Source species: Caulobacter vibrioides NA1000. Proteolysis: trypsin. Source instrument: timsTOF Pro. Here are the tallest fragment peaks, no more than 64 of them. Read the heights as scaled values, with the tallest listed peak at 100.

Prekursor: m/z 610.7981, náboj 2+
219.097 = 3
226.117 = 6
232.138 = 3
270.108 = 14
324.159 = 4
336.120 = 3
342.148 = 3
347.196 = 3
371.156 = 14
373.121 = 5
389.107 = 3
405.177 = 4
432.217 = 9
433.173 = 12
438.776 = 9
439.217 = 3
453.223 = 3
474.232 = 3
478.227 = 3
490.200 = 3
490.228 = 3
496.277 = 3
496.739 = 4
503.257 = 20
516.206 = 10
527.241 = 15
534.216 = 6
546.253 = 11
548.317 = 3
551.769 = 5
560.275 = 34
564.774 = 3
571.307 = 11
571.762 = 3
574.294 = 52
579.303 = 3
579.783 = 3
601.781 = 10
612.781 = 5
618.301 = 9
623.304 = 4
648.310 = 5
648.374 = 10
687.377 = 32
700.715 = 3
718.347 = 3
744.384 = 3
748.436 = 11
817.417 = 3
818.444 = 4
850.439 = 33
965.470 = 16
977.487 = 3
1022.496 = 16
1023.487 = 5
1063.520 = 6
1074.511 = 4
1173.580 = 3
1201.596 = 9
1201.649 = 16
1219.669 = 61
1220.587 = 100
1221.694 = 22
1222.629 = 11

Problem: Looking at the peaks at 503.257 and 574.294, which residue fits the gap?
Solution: Spacing 71.037 -> alanine (A), residue mass 71.037.

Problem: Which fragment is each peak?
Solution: 232.138 -> y2; 432.217 -> y4; 503.257 -> y5; 574.294 -> y6; 687.377 -> y7; 850.439 -> y8; 965.470 -> y9; 1022.496 -> y10; 560.275 -> y11++; 371.156 -> b4; 534.216 -> b5; 718.347 -> b7; 474.232 -> y9-H2O++; 551.769 -> y11-NH3++; 516.206 -> b5-H2O; 1220.587 -> p; 270.108 -> internal-PGD; 336.120 -> internal-GDY; 433.173 -> internal-PGDY; 546.253 -> internal-PGDYI

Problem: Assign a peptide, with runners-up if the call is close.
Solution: {"TPGDYIAAAEGR": "high"}

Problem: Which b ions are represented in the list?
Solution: b4, b5 and b7.

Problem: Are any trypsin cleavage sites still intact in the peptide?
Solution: It has none.

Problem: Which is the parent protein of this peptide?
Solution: Riboflavin biosynthesis protein RibD (CCNA_00929, A0A0H3C5Y7), residues 249 to 260.